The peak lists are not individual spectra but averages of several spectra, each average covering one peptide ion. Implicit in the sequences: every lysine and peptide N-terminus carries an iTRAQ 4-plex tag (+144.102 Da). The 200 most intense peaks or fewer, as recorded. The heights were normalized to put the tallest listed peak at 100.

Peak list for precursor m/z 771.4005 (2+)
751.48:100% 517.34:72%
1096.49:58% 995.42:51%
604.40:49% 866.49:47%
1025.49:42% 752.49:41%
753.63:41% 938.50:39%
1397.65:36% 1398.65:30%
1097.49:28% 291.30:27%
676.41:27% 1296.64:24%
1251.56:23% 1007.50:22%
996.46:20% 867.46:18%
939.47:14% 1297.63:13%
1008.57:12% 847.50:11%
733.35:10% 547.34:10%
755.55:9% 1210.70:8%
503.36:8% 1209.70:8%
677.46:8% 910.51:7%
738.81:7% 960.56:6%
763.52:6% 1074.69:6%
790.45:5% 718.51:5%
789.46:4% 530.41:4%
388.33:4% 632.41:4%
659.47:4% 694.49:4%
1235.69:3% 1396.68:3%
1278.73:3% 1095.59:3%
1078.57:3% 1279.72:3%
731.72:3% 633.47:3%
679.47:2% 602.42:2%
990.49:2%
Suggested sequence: TSLTEDFSPEK
Confidence: 99%
Not ruled out: -
Modifications: only the fixed ones | Molecular formula: C62[13C]6H108N14[15N]2O24 | Cleavages seen: 9 of 10 | From protein: Protein PLASTID TRANSCRIPTIONALLY ACTIVE 16, chloroplastic (PTAC16, Q9STF2) | Protein's organism: Arabidopsis thaliana | Stretches of unproven order: P9-E10
Marked peaks:
- y1, 291.30
- y3, 517.34
- b4, 547.34
- y4, 604.40
- b5, 676.41
- b5 iso1, 677.46
- y5-H2O, 733.35
- y5, 751.48
- y5 iso1, 752.49
- y6, 866.49
- y6 iso1, 867.46
- a7, 910.51
- b7, 938.50
- b7 iso1, 939.47
- y7, 995.42
- y7 iso1, 996.46
- b8-H2O, 1007.50
- b8-H2O iso1, 1008.57
- b8, 1025.49
- y8-H2O, 1078.57
- y8, 1096.49
- y8 iso1, 1097.49
- y9, 1209.70
- b10, 1251.56
- y10-H2O, 1278.73
- y10, 1296.64
- y10 iso1, 1297.63

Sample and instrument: Sample source (organism): Arabidopsis thaliana. The technique used to fragment the peptides was CID. Expect fragment mass errors of up to 0.5 m/z.